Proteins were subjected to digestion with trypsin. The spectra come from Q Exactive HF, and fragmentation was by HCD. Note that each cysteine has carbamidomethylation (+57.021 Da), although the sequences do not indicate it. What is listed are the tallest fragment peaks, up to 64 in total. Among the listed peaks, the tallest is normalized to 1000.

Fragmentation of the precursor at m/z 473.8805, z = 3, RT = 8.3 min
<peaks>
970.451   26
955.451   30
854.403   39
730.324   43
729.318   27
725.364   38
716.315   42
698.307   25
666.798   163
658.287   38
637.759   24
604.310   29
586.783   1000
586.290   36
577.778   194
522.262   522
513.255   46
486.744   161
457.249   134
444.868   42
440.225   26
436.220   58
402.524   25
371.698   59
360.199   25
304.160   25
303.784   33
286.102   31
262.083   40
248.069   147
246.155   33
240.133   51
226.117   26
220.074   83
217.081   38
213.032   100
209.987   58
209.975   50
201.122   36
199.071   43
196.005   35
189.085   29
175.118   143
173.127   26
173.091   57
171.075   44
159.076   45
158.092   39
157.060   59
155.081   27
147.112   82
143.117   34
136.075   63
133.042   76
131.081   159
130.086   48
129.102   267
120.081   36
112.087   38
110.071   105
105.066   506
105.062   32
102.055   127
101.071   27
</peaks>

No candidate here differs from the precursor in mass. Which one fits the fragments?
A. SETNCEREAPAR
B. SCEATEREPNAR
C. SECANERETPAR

Choose B, SCEATEREPNAR.

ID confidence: 0.99
Identified fragments: imm(E) 102.055, imm(R-NH3) 112.087, imm(C(cam)) 133.042, int. AT-H2O 155.081, y1-NH3 158.092, int. AT 173.091, y1 175.118, a2 220.074, y2 246.155, b2 248.069, y3 360.199, y6++ 371.698, y7++ 436.220, y4-NH3 440.225, y11+++ 444.868, y4 457.249, y8++ 486.744, y9-H2O++ 513.255, y9++ 522.262, y10-H2O++ 577.778, y5 586.290, y10++ 586.783, y11-NH3++ 658.287, y11++ 666.798, y6-NH3 725.364, y7-NH3 854.403, y8-NH3 955.451